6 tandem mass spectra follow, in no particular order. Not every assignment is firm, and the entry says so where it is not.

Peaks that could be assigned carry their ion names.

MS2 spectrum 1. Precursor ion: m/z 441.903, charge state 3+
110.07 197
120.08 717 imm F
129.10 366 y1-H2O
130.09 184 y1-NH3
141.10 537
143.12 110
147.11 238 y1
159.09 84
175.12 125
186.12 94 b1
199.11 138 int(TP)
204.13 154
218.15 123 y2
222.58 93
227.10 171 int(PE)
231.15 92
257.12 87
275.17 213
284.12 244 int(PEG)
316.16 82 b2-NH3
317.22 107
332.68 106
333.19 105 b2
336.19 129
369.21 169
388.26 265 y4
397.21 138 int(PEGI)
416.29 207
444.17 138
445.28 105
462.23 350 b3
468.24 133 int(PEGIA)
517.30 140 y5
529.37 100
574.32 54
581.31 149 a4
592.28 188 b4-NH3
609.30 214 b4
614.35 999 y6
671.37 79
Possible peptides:
- [Carbamidomethyl]-KFEFTPEGIAK 85%
- none of these 15%
Formula: C62H94N14O18; Explained intensity: 64%; Observed mass: 1322.687 Da; Order not fixed by the main ion series: G8-I9

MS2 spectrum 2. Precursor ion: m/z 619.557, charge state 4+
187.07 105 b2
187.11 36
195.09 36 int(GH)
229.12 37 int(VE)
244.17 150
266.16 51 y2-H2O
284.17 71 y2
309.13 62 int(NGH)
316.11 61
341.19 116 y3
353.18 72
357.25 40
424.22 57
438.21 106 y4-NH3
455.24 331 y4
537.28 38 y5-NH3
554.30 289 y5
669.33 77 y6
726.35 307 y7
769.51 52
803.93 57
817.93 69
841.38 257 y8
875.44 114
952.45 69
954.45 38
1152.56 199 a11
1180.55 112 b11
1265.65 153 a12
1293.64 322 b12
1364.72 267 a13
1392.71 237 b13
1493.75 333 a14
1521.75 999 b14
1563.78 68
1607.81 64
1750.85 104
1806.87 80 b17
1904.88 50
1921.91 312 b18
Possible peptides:
- GEELFTGVVPILVELDGDVNGHK, carrying a calcium ion in place of two protons (+37.947 Da) at an undetermined site 90%
Observed mass: 2474.199 Da

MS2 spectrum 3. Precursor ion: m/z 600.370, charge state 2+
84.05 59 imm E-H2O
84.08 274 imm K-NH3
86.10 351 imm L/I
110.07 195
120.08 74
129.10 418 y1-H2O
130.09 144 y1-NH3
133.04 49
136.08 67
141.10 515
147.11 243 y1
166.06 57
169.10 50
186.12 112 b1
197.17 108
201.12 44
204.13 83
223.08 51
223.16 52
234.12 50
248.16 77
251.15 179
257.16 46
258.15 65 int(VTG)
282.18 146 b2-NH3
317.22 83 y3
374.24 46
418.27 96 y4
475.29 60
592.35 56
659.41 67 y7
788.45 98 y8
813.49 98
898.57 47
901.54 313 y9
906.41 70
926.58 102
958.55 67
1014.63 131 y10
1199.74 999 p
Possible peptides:
- [Carbamidomethyl]-KLLEAAVTGLK 75%
- K[Carbamidomethyl]LLEAAVTGLK 10%
Observed mass: 1198.725 Da

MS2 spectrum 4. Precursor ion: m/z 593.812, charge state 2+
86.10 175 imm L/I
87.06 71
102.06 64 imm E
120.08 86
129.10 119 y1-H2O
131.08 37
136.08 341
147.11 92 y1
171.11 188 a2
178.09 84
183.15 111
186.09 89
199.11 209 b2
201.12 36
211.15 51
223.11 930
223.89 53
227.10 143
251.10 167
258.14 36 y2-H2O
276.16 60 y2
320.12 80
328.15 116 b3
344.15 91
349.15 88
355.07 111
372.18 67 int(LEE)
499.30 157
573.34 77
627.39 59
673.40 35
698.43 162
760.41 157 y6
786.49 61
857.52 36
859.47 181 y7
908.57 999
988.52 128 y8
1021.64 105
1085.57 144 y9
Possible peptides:
- TPEVLEEIEK 99%
Formula: C52H87N11O20; Explained intensity: 29%; Observed mass: 1185.609 Da; Order not fixed by the main ion series: L5-I8

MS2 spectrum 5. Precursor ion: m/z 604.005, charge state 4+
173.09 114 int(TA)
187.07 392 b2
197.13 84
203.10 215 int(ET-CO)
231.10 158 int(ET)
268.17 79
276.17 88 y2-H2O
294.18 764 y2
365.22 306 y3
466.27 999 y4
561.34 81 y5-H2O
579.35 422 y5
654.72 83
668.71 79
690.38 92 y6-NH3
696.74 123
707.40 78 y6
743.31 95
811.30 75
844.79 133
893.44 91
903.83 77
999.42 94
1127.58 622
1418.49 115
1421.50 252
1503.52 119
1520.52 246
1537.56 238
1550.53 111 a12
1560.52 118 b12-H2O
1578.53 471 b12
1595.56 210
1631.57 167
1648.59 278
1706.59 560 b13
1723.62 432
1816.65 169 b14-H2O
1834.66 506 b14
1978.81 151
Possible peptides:
- GETEEEYNWC[Carbamidomethyl]LEQQLTAFK and a calcium ion in place of two protons (+37.947 Da), position not fixed by the fragments 40%
- none of these 60%
Observed mass: 2411.991 Da

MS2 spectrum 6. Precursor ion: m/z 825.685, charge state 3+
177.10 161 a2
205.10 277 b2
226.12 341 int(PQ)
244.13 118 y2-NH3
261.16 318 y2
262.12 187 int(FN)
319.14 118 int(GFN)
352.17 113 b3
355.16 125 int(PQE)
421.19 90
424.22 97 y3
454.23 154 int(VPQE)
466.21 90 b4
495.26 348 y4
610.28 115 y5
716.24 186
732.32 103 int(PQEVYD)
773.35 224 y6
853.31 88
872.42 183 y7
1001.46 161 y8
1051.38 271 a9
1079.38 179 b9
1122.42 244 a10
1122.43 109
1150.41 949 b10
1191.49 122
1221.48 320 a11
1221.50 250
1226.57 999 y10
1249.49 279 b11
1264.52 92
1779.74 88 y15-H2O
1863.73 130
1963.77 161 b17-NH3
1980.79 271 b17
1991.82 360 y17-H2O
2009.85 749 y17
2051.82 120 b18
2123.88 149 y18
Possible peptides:
- FGFNPDESFAVPQEVYDAYNK with a calcium ion in place of two protons (+37.947 Da) (unlocalised) 90%
Observed mass: 2474.033 Da

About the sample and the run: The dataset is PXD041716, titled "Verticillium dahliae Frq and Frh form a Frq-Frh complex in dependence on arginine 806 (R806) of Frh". Material from Verticillium dahliae JR2 was analysed. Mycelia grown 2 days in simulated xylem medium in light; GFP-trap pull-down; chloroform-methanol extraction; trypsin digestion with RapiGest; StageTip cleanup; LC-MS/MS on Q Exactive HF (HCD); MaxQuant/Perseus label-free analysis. The protease here was trypsin. Spectra were acquired on Q Exactive HF. The peak lists were processed by MaxQuant, which moves fragments of known charge to their 1+ m/z.